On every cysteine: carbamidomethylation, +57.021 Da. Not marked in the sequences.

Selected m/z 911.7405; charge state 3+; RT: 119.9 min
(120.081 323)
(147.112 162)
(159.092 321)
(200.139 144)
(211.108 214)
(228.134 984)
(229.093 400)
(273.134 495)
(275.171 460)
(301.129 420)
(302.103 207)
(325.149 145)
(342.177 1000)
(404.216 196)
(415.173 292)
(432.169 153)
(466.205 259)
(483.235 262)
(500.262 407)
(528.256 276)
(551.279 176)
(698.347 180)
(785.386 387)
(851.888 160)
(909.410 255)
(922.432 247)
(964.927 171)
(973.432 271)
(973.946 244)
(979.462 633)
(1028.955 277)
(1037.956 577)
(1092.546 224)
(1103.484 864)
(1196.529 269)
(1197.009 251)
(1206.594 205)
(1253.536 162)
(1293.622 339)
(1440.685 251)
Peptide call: INNWMEQDDFFSNLGHSFFEGAK (near certain)
Modified residues: none
Molecular formula: C124H169N31O38S
Intensity explained: 91%
Bonds covered: 19 of 22
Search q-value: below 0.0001
Source protein: Heat-shock protein Hsp20 (BSQ49_11185, A0A3S6QRJ1)
Organism: Liquorilactobacillus hordei
Assigned peaks:
| m/z | ion |
|---|---|
| 147.112 | y1 |
| 275.171 | y3 |
| 404.216 | y4 |
| 551.279 | y5 |
| 698.347 | y6 |
| 785.386 | y7 |
| 922.432 | y8 |
| 979.462 | y9 |
| 1092.546 | y10 |
| 1206.594 | y11 |
| 1293.622 | y12 |
| 1440.685 | y13 |
| 851.888 | y15(2+) |
| 909.410 | y16(2+) |
| 973.432 | y17(2+) |
| 1037.956 | y18(2+) |
| 1103.484 | y19(2+) |
| 1196.529 | y20(2+) |
| 1253.536 | y21(2+) |
| 228.134 | b2 |
| 342.177 | b3 |
| 528.256 | b4 |
| 964.927 | y17-NH3(2+) |
| 1028.955 | y18-H2O(2+) |
| 211.108 | b2-NH3 |
| 325.149 | b3-NH3 |
| 200.139 | a2 |
| 500.262 | a4 |
| 229.093 | NN internal |
| 273.134 | NW-CO internal |
| 301.129 | NW internal |
| 415.173 | NNW internal |
| 432.169 | NWM internal |
| 120.081 | immonium F |
| 159.092 | immonium W |

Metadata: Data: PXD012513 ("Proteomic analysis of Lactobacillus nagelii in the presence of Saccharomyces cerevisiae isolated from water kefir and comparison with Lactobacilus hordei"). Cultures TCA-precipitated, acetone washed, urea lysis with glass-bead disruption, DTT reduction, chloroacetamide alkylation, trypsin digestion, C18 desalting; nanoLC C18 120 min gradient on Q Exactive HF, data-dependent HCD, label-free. Digest: trypsin. Instrument: Q Exactive HF, HCD.